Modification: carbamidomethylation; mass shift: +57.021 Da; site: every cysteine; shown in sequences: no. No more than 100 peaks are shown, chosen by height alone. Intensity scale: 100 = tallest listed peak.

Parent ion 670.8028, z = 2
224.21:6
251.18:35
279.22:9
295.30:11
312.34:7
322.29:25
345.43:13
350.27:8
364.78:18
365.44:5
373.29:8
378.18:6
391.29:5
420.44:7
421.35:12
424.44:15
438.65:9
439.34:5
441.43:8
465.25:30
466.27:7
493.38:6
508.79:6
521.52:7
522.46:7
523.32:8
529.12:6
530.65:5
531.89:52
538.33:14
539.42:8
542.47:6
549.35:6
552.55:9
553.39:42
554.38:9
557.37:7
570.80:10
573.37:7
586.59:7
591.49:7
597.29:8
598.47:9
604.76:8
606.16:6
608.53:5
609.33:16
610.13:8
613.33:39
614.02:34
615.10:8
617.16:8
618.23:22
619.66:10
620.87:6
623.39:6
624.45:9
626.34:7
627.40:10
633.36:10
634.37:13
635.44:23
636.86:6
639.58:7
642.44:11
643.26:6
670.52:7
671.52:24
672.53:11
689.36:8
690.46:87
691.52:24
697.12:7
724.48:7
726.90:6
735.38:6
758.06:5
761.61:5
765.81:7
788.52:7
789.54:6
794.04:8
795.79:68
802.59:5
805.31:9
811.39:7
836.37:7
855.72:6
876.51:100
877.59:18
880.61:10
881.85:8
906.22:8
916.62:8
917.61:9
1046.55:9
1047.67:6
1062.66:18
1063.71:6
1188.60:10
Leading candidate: DYWWHEEAAK(+6)
Confidence: secure, 99%
Modified residues: a heavy SILAC label on K10
Mass error: -1.4 ppm
Bonds covered: 9 of 9
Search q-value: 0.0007
Stretches of unproven order: none
Peak annotations:
876.51: y7
690.46: y6
531.89: y8++
553.39: y5
613.33: y9++
251.18: a2
465.25: b3
691.52: y6 iso1
877.59: y7 iso1
1062.66: y8
424.44: y4
295.30: y3
633.36: b4-H2O
1188.60: b9
554.38: y5 iso1
1046.55: b7
279.22: b2
466.27: b3 iso1
788.52: b5
623.39: a4
1047.67: b7 iso1
224.21: y2
1063.71: y8 iso1

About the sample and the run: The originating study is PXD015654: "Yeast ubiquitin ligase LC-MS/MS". The biological material was derived from Saccharomyces cerevisiae. Sample details: material: cells; medium: synthetic complete medium (SILAC light/heavy); time: early logarithmic phase. The enzyme used for digestion was trypsin. Fragmentation by CID; spectra measured on LTQ Orbitrap Velos. MS2 resolution: low (0.5 m/z tolerance).